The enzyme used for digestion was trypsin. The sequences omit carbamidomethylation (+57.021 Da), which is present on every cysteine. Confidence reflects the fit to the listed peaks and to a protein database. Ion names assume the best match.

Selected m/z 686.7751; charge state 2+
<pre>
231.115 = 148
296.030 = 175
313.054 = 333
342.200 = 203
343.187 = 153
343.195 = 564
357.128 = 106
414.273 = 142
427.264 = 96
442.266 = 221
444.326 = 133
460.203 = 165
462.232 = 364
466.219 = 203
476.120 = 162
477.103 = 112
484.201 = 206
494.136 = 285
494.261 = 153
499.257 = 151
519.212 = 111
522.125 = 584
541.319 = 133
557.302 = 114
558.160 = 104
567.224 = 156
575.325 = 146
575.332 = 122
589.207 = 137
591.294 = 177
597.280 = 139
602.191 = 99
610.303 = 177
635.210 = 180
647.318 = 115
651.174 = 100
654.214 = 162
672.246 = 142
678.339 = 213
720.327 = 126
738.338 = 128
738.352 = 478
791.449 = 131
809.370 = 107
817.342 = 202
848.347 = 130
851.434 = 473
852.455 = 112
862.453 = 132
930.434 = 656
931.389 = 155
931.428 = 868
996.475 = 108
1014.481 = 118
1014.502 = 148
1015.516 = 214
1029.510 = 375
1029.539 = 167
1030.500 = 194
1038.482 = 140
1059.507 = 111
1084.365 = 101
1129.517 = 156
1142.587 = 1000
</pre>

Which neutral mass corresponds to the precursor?
1371.536 Da, which is the difference m/z − 1.00728 multiplied by 2.

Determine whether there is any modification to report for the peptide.
Yes; phosphorylation on Y1.

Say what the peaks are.
462.23 [y4]; 738.34 [y6]; 851.43 [y7]; 1014.48 [y8]; 1129.52 [y9]; 522.13 [b3]; 635.21 [b4]; 591.29 [y5-18]; 720.33 [y6-18]; 996.48 [y8-18]; 494.14 [a3]

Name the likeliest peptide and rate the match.
1. Y(+79.97)DYLEFTDAR | strong, 90%
2. YDY(+79.97)LEFTDAR | very weak, 10%

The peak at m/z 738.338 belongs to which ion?
The ion at m/z 738.338 is y6, corresponding to the last 6 residues (EFTDAR), charge 1+.

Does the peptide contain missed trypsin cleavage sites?
There are none.

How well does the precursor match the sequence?
Calculated m/z: 686.7765; error: -2.0 ppm.